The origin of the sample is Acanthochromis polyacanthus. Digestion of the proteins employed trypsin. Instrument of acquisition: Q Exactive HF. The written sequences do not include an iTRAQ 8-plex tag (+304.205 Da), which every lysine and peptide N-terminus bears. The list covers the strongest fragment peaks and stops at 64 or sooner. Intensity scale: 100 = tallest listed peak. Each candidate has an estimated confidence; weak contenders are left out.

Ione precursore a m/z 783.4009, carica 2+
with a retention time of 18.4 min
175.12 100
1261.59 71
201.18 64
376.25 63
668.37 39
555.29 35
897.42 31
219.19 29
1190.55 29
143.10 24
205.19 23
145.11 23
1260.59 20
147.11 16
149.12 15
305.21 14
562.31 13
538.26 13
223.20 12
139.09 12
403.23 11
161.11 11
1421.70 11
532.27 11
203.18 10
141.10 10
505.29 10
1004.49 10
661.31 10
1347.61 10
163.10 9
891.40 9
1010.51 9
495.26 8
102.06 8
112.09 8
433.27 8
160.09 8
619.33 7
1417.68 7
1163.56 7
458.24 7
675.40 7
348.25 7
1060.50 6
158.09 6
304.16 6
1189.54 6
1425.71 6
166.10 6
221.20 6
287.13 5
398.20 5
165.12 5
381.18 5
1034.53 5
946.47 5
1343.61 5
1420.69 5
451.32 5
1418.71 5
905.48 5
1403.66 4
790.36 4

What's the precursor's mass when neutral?
Neutral mass = 2 × (m/z − 1.00728) = 1564.787 Da.

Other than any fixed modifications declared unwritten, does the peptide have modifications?
Nope.

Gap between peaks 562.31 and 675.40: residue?
Here the gap is 113.09, a match for leucine or isoleucine (L/I) with its residue mass of 113.08.

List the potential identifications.
AGELTEEEVER
Reliability: confident

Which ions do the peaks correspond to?
102.06: immonium E
112.09: immonium R-NH3
158.09: y1-NH3
175.12: y1
287.13: y2-NH3
304.16: y2
348.25: a1
376.25: b1
403.23: y3
433.27: b2
532.27: y4
562.31: b3
661.31: y5
675.40: b4
790.36: y6
891.40: y7
905.48: b6
1004.49: y8
1034.53: b7
1163.56: b8
1190.55: y10
Probably mixed in: AENYDIPPADR (2+), giving y4 458.24, b2 505.29, y5 555.29, b3 619.33, y6 668.37, b5 897.42, y8 946.47, b6 1010.51, y10 1189.54